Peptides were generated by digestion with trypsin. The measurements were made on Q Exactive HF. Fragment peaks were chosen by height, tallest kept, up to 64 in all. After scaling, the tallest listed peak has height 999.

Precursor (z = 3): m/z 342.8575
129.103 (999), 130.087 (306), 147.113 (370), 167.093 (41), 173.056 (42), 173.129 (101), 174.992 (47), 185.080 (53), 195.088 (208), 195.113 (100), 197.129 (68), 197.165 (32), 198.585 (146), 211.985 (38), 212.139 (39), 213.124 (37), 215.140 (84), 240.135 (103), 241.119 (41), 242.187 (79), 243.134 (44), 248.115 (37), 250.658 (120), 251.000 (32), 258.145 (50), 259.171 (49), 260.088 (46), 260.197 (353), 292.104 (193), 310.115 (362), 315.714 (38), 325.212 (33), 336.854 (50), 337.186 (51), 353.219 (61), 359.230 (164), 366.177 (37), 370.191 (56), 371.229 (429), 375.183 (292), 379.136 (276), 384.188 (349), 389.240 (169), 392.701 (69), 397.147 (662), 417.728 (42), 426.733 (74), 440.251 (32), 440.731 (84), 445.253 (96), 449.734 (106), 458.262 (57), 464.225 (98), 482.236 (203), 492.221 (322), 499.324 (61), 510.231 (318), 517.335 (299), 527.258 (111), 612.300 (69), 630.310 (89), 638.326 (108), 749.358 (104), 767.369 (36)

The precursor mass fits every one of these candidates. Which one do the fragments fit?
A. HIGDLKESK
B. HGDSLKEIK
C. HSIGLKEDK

B

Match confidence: high
Ions assigned: 147.113 [y1]; 260.197 [y2]; 389.240 [y3]; 517.335 [y4]; 259.171 [y4²⁺]; 315.714 [y5²⁺]; 359.230 [y6²⁺]; 445.253 [y8²⁺]; 195.088 [b2]; 310.115 [b3]; 397.147 [b4]; 510.231 [b5]; 638.326 [b6]; 767.369 [b7]; 384.188 [b7²⁺]; 440.731 [b8²⁺]; 129.103 [y1-H2O]; 130.087 [y1-NH3]; 242.187 [y2-H2O]; 371.229 [y3-H2O]; 499.324 [y4-H2O]; 250.658 [y4-NH3²⁺]; 292.104 [b3-H2O]; 379.136 [b4-H2O]; 492.221 [b5-H2O]; 749.358 [b7-H2O]; 375.183 [b7-H2O²⁺]; 167.093 [a2]; 482.236 [a5]; 336.854 [prec-H2O³⁺]; 337.186 [prec-NH3³⁺]; 173.056 [int(GD)]; 215.140 [int(EI-CO)]; 240.135 [int(KE-H2O)]; 243.134 [int(EI)]; 258.145 [int(KE)]; 260.088 [int(GDS)]; 458.262 [int(SLKE)]